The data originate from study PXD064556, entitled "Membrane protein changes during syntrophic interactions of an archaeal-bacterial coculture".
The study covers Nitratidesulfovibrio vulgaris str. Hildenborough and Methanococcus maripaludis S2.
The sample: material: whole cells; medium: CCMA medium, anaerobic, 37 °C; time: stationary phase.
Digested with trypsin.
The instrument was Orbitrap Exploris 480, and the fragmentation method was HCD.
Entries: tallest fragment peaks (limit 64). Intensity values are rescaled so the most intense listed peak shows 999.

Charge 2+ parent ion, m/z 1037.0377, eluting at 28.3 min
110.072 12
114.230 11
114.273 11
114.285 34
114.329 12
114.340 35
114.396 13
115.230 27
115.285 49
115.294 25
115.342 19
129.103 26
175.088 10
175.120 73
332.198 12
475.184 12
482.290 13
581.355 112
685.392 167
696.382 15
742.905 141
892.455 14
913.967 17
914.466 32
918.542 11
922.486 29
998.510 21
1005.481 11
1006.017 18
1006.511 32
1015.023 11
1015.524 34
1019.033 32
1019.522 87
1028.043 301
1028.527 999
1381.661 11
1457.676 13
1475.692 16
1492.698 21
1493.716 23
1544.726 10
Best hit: QTPFDDQLLYRDVHAVR
Probability correct: 99%
PTMs: none | Chemical formula: C92H141N27O28 | Explained intensity: 64% | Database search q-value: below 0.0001 | From protein: Uncharacterized protein (DVU_2652, Q728F1) | Protein positions: 69-85 | Species: Nitratidesulfovibrio vulgaris | Precursor neutral mass: 2072.061 Da
Fragment ions: 1028.527 is p-NH3++ | 685.392 is y11++ | 742.905 is y12++ | 581.355 is y5 | 175.120 is y1 | 914.466 is y15-NH3++ isotope | 922.486 is y15++ | 913.967 is y15-NH3++ | 1475.692 is b12-NH3 | 696.382 is y6 | 482.290 is y4 | 110.072 is imm. H | 475.184 is int. PFDD